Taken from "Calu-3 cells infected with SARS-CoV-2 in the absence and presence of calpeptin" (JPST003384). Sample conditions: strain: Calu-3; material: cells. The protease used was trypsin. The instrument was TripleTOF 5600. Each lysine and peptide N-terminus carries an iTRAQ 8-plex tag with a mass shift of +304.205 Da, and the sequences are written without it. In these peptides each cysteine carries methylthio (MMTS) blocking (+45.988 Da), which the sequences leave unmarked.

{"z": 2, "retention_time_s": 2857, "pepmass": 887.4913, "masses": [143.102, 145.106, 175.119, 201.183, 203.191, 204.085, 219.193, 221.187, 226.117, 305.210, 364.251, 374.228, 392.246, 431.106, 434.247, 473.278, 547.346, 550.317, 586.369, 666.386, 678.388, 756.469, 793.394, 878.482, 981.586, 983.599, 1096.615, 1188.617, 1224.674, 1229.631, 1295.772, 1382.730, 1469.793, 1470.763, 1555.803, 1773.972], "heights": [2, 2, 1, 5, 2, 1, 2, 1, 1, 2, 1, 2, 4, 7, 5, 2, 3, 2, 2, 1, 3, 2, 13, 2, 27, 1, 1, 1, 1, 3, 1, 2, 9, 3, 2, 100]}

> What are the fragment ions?
175.119,y1 +R
586.369,y6
756.469,y8 +AV
981.586,y10 +PQ
1096.615,y11 +D
1224.674,y12 +Q
1382.730,y14 +SA
392.246,b1 +S
550.317,b3 +SA
793.394,b5 +QD
1188.617,b9
364.251,a1
878.482,parent-18^2
1773.972,parent

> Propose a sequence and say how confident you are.
SSAQDPQAVLGALGR
Chance of being right: 99%